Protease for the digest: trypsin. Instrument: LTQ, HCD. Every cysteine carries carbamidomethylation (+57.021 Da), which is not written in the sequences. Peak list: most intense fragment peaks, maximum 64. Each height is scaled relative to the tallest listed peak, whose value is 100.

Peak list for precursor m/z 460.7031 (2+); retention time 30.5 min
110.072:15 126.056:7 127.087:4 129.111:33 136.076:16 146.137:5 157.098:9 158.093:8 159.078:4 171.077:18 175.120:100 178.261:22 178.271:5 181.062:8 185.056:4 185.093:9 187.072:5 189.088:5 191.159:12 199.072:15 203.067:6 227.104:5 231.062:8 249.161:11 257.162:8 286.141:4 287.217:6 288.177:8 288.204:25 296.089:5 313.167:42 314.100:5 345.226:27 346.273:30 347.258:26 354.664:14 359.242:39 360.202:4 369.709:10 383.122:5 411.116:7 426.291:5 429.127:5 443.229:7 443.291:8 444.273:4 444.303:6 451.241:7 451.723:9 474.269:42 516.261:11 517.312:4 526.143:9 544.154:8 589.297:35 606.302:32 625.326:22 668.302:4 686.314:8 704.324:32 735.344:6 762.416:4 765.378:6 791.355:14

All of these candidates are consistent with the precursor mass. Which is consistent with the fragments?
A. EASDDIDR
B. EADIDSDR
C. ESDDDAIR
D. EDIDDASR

Candidate C. The counts of b and y ions that match are 2 for A, 2 for B, 7 for C and 2 for D.

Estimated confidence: 0.99
What each peak is:
mz,ion
175.120,y1
474.269,y4
359.242,y3
589.297,y5
704.324,y6
288.204,y2
199.072,b2-H2O
791.355,y7
158.093,y1-NH3
686.314,y6-H2O
544.154,b5-H2O
314.100,b3-H2O
189.088,a2
429.127,b4-H2O